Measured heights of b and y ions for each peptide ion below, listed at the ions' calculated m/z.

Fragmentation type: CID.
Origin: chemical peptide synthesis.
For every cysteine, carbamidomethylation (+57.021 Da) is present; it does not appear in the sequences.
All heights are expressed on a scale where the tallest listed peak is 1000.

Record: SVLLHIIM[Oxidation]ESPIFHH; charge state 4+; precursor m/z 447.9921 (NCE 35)
187.108:1000 b2; 497.259:805 y12^3; 325.674:797 y5^2; 650.341:778 y5; 440.204:702 y3
369.190:349 y6^2; 433.711:308 y7^2; 570.310:188 b10^2; 459.564:184 y11^3; 688.843:175 y11^2
567.976:169 y14^3; 413.276:164 b4; 534.954:155 y13^3; 526.794:127 b9^2; 300.192:116 b3
507.229:114 y8^2; 553.288:101 y4; 866.416:100 y7; 620.313:98 y10^2; 376.183:74 y9^3
156.077:62 y1; 563.771:58 y9^2; 737.373:53 y6; 462.273:47 b8^2; 220.606:46 y3^2
550.335:46 b5; 246.462:34 y6^3; 277.148:34 y4^2; 776.503:33 b7; 663.419:32 b6
293.136:30 y2; 332.213:28 b6^2; 289.477:27 y7^3; 675.378:26 b12^2; 185.101:23 y4^3
745.385:16 y12^2; 923.538:10 b8; 1052.581:8 b9; 338.488:7 y8^3; 1139.613:7 b10
147.071:4 y2^2; 147.406:4 y3^3; 851.461:3 y14^2; 1013.451:2 y8; 817.442:2 b14^2
801.927:2 y13^2

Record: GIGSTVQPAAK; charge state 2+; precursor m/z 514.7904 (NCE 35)
858.468:1000 y9; 386.240:795 y4; 613.367:640 y6; 714.414:457 y7; 643.341:396 b7
429.738:204 y9^2; 882.468:198 b10; 801.446:162 y8; 171.113:150 b2; 416.214:143 b5
315.166:141 b4; 228.134:113 b3; 811.431:54 b9; 486.280:35 y10^2; 218.150:31 y2
357.711:24 y7^2; 401.227:23 y8^2; 289.187:19 y3; 147.113:15 y1; 740.394:8 b8
307.187:2 y6^2

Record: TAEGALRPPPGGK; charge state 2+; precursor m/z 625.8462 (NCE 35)
699.378:1000 b7; 552.314:909 y6; 539.804:233 y11^2; 708.415:151 y7; 821.499:139 y8
949.558:126 y10; 475.283:122 y10^2; 575.322:63 y12^2; 358.208:62 y4; 1078.600:62 y11
455.261:59 y5; 893.484:40 b9; 1047.558:37 b11; 892.536:34 y9; 359.156:33 b4
543.277:26 b6; 430.193:25 b5; 1104.580:24 b12; 796.431:23 b8; 447.246:22 b9^2
495.772:14 b10^2; 302.135:10 b3; 411.253:9 y8^2; 524.283:8 b11^2; 990.537:5 b10
261.156:5 y3; 204.134:4 y2; 350.193:2 b7^2

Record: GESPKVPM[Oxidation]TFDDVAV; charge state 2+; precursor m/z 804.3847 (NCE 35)
745.845:1000 b14^2; 710.327:806 b13^2; 711.353:339 y13^2; 598.320:312 b6; 1010.450:280 y9
667.837:232 y12^2; 660.792:105 b12^2; 1090.524:67 b10; 842.408:42 b8; 766.362:40 y7
1419.646:39 b13; 499.251:38 b5; 1320.578:37 b12; 665.314:29 y6; 1205.551:28 b11
943.455:25 b9; 695.372:22 b7; 1109.518:22 y10; 603.279:18 b11^2; 1421.698:16 y13
518.246:15 y5; 1334.666:12 y12; 913.397:10 y8; 472.231:9 b9^2; 619.310:7 y11^2
403.219:7 y4; 545.766:7 b10^2; 274.103:5 b3; 1237.613:4 y11; 371.156:3 b4
421.707:3 b8^2; 1490.683:3 b14; 288.192:2 y3; 348.190:1 b7^2

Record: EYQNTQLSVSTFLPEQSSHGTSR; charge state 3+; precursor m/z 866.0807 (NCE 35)
1089.011:1000 b19^2; 767.368:947 y14^2; 816.902:569 y15^2; 1085.497:530 y10; 543.252:268 y10^2
723.852:192 y13^2; 859.402:191 y8; 764.321:178 b6; 636.262:178 b5; 1198.581:128 y11
421.172:108 b3; 673.328:105 y12^2; 731.343:94 y7; 557.279:83 y5; 1168.046:82 b21^2
535.215:52 b4; 420.220:43 y4; 988.444:39 y9; 430.204:39 y8^2; 644.311:39 y6
964.437:27 b8; 293.113:22 b2; 494.726:22 y9^2; 1251.585:20 b11; 860.418:19 y16^2
1150.537:18 b10; 1345.650:17 y12; 1398.654:17 b12; 877.405:17 b7; 363.199:16 y3
1511.738:15 b13; 366.175:14 y7^2; 1446.697:8 y13

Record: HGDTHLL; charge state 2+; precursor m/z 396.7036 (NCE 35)
331.156:1000 b6^2; 548.221:603 b5; 274.614:601 b5^2; 310.115:188 b3; 245.186:173 y2
483.293:165 y4; 655.341:97 y6; 382.245:70 y3; 195.088:41 b2; 598.320:35 y5
661.305:24 b6; 411.162:18 b4; 132.102:10 y1; 299.663:9 y5^2; 328.174:2 y6^2
206.085:1 b4^2; 242.150:1 y4^2

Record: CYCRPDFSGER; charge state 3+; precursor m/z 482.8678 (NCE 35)
562.251:1000 y9^2; 404.185:244 y7^2; 448.215:207 y4; 595.283:169 y5; 361.183:154 y3
175.119:71 y1; 807.363:58 y7; 298.145:52 y5^2; 643.783:50 y10^2; 500.194:35 b7^2
426.660:33 b6^2; 543.710:31 b8^2; 304.162:29 y2; 324.101:25 b2; 369.147:21 b5^2
852.313:13 b6; 636.742:12 b10^2; 224.611:11 y4^2; 572.221:11 b9^2; 710.310:8 y6
737.286:5 b5; 640.233:4 b4; 181.095:4 y3^2; 999.381:1 b7; 482.236:1 y8^2

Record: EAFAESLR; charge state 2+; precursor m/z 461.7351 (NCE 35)
375.235:1000 y3; 504.278:673 y4; 361.695:352 y6^2; 575.315:338 y5; 722.383:168 y6
348.155:147 b3; 288.161:144 y5^2; 288.203:144 y2; 201.087:118 b2; 175.119:117 y1
419.193:32 b4; 548.235:24 b5; 748.351:6 b7; 397.214:6 y7^2; 793.420:5 y7
635.267:5 b6

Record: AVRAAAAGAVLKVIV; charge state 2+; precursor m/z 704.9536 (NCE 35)
589.872:1000 b13^2; 646.414:753 b14^2; 951.573:336 b11; 838.489:222 b10; 540.325:134 b6
540.338:134 b12^2; 571.418:126 y5; 611.362:101 b7; 669.435:100 y14^2; 506.332:94 y11^2
739.421:92 b9; 668.384:91 b8; 1079.668:72 b12; 435.295:56 y9^2; 458.334:50 y4
670.486:50 y6; 476.290:30 b11^2; 469.288:25 b5; 370.214:24 b9^2; 330.239:21 y3
1178.737:18 b13; 1011.656:17 y11; 398.251:15 b4; 327.214:14 b3; 419.748:14 b10^2
798.545:11 y8; 940.619:9 y10; 371.265:9 y7^2; 1291.821:7 b14; 869.582:7 y9
306.185:5 b7^2; 1082.693:5 y12; 741.523:5 y7; 231.170:5 y2

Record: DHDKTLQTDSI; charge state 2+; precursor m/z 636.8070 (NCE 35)
527.744:1000 b9^2; 571.260:838 b10^2; 838.405:669 b7; 579.293:436 y10^2; 1020.521:397 y9
253.093:332 b2; 563.267:311 y5; 710.347:281 b6; 496.215:153 b4; 435.209:150 y4
939.453:148 b8; 368.120:145 b3; 905.494:142 y8; 1054.480:129 b9; 470.230:120 b8^2
219.134:116 y2; 597.263:111 b5; 777.399:81 y7; 676.351:60 y6; 510.764:30 y9^2
334.161:28 y3; 419.706:26 b7^2; 1141.512:18 b10; 453.251:9 y8^2; 299.135:7 b5^2

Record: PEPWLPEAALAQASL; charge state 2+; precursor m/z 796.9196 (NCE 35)
970.520:1000 y10; 623.319:726 b5; 1083.604:158 y11; 1104.572:151 b10; 991.488:146 b9
602.351:112 y6; 920.451:102 b8; 510.235:89 b4; 673.388:84 y7; 1175.609:65 b11
489.267:63 y5; 849.414:41 b7; 1303.668:39 b12; 744.425:35 y8; 418.230:31 y4
1374.705:19 b13; 324.155:12 b3; 720.372:9 b6; 290.171:9 y3; 873.468:9 y9
1366.737:3 y13; 227.103:3 b2; 1461.737:2 b14; 1269.684:1 y12